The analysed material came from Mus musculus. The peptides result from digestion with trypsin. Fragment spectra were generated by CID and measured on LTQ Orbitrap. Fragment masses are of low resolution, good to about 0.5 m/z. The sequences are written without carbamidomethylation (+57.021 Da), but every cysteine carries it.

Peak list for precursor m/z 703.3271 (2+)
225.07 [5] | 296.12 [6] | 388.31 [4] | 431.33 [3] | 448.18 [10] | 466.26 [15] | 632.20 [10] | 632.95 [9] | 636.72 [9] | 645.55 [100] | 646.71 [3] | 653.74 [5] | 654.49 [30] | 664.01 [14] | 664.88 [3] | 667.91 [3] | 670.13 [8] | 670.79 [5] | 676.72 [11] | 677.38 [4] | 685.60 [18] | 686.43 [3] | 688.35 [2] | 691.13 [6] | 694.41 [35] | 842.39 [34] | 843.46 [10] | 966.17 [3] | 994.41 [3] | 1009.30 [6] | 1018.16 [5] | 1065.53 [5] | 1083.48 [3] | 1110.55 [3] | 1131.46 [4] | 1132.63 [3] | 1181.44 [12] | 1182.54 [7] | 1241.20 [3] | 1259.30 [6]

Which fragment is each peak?
* 388.31 = y3 +IQK
* 688.35 = y6 +SNV
* 842.39 = y8 +PG
* 1009.30 = y9 +S[Phospho]
* 1110.55 = y10 +T
* 1181.44 = y11 +A
* 225.07 = b2 +SH
* 296.12 = b3 +A
* 1018.16 = b10
* 1131.46 = b11 +I
* 1259.30 = b12 +Q
* 1083.48 = y11-H3PO4
* 466.26 = b5-H3PO4
* 654.49 = precursor-H3PO4++
* 694.41 = precursor-H2O++
* 843.46 = y8 isotope
* 1132.63 = b11 isotope
* 1182.54 = y11 isotope

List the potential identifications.
SHATS[Phospho]PGSNVIQK 95%

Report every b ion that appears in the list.
b2, b3, b10, b11 and b12.

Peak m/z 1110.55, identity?
m/z 1110.55 is assigned as y10, that is, the last 10 residues (TSPGSNVIQK), charge 1+.

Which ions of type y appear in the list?
y3, y6, y8, y9, y10 and y11.

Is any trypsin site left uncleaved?
There are none.